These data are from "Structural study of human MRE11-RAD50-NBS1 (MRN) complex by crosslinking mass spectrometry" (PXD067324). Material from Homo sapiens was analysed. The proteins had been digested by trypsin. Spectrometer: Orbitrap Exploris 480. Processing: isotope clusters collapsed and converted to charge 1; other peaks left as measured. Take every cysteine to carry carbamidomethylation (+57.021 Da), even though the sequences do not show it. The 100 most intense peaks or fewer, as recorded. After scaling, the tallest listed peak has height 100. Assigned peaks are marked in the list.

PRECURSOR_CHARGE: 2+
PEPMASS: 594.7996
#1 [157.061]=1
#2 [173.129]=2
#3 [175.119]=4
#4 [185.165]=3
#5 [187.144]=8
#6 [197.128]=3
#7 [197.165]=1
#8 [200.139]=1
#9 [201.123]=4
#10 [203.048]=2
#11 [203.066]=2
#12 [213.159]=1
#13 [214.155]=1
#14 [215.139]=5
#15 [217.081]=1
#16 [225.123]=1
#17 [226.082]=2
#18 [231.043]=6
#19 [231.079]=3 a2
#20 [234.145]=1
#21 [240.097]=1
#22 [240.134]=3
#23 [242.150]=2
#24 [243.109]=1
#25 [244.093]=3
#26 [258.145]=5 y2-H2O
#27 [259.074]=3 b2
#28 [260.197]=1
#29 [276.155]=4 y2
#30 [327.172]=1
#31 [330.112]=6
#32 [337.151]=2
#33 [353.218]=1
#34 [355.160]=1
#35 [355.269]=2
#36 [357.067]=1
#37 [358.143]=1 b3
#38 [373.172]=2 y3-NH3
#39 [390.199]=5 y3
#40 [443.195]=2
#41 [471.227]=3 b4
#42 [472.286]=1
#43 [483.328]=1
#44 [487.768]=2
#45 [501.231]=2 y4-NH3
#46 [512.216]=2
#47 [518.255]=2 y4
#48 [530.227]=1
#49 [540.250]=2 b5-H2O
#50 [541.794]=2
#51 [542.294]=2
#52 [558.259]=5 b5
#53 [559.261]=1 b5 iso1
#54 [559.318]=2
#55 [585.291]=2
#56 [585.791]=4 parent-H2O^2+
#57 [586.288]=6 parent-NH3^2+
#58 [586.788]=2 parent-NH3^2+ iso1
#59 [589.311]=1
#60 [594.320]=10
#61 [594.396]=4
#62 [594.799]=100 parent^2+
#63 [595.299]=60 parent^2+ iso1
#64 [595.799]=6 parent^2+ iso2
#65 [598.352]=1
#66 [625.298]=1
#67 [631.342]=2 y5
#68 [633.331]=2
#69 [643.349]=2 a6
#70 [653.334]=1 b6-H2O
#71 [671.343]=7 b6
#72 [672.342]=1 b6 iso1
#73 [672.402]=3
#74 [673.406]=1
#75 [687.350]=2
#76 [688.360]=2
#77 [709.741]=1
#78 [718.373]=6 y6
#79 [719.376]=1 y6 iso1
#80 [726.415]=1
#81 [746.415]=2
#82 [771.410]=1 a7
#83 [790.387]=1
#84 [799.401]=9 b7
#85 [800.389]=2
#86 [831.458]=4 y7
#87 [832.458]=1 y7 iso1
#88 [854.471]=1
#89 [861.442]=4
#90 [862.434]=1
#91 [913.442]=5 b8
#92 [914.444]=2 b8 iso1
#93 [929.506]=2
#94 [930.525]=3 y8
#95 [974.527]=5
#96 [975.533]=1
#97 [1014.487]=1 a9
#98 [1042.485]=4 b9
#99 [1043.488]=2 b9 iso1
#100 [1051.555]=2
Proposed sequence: M[Oxidation]E[Dehydrated]VISLQNEK - 0.90
PTMs: oxidation on M1 and dehydration on E2
Elemental formula: C50H85N13O18S
Error: -0.8 ppm
Cleavages seen: 8 of 9
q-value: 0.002
From protein: DNA repair protein RAD50 (RAD50, Q92878)
Species: Homo sapiens